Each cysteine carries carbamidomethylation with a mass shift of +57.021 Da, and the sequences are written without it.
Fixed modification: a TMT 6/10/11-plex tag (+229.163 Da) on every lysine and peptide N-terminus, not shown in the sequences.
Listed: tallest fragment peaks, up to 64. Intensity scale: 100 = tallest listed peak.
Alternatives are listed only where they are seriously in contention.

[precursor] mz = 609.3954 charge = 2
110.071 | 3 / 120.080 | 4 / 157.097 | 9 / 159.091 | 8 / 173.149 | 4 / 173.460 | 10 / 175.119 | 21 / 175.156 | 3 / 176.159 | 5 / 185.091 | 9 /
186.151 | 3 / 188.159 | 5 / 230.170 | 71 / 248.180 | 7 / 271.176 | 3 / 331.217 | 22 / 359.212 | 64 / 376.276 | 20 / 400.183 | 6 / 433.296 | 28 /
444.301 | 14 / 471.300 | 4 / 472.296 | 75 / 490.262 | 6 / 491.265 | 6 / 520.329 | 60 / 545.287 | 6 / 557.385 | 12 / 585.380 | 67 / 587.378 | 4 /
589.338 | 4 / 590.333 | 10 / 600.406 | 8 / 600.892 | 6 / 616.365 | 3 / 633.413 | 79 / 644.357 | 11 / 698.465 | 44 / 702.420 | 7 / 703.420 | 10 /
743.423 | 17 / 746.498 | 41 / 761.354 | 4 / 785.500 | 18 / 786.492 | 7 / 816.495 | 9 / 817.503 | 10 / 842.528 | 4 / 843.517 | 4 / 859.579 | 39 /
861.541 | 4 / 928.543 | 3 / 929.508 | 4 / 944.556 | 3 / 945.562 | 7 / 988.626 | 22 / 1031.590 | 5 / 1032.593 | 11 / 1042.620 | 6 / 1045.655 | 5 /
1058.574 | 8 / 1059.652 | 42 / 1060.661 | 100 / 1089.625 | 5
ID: ELILSGK, 0.70; or ELLLSGK, 0.30
Leucine and isoleucine cannot be told apart here.
Precursor neutral mass: 1216.776 Da
Peak identities, taking the likeliest candidate: 376.276 y1 | 433.296 y2 | 520.329 y3 | 633.413 y4 | 746.498 y5 | 859.579 y6 | 359.212 b1 | 472.296 b2 | 585.380 b3 | 698.465 b4 | 785.500 b5 | 331.217 a1 | 444.301 a2 | 557.385 a3 | 230.170 intact tag

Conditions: In terms of species, the sample is from Arabidopsis thaliana. Sample conditions: material: seedling. Digestion enzyme: trypsin. The mass spectrometer used was Q Exactive, with HCD as the fragmentation method.